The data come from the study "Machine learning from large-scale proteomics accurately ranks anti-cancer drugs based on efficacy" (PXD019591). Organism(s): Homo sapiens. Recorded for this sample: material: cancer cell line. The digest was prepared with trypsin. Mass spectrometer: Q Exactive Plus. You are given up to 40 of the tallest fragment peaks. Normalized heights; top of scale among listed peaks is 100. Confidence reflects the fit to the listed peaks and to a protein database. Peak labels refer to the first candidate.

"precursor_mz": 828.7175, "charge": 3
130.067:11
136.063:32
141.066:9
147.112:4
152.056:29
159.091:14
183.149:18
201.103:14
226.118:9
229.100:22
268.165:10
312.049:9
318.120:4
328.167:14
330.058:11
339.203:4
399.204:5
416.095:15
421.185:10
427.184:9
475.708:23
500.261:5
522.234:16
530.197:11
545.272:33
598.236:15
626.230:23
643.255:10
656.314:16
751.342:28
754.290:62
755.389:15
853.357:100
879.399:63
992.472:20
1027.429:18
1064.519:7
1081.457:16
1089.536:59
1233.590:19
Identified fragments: y1 +K (147.112) | y3 +C[+57.0215]N (421.185) | y4 +T (522.234) | y6 +TQ (751.342) | y8 +GA (879.399) | y9 +L (992.472) | y10 +P (1089.536) | y10(2+) (545.272) | y12 +GS (1233.590) | b3 +[-17.0265]-QHS[+79.9663] (416.095) | b5 +PI (626.230) | b6 +Q (754.290) | b7 +V (853.357) | b7(2+) (427.184) | b8(2+) +P (475.708) | b9 +M (1081.457) | b3-H3PO4 (318.120) | b6-H3PO4 (656.314) | b7-H3PO4 (755.389) | a5 (598.236) | int(PM) (229.100) | int(PLG) (268.165) | int(VPM) (328.167) | int(PIQ) (339.203) | int(PMVA) (399.204)
Proposed peptide: [-17.0265]-QHS[+79.9663]PIQVPMVAGSPLGATQTC[+57.0215]NK
Confidence in the match: near certain, 99%
Other possibilities: none in contention
Modifications: cyclisation to pyroglutamate on the N-terminus, phosphorylation on S3 and carbamidomethylation on C21
Precursor mass error: -1.3 ppm
Backbone bonds with an ion: 14 of 22
Precursor neutral mass: 2483.131 Da
Stretches of unproven order: Q1-S3, P4-I5, V10-A11, G12-S13, G16-A17, T18-Q19, C21-N22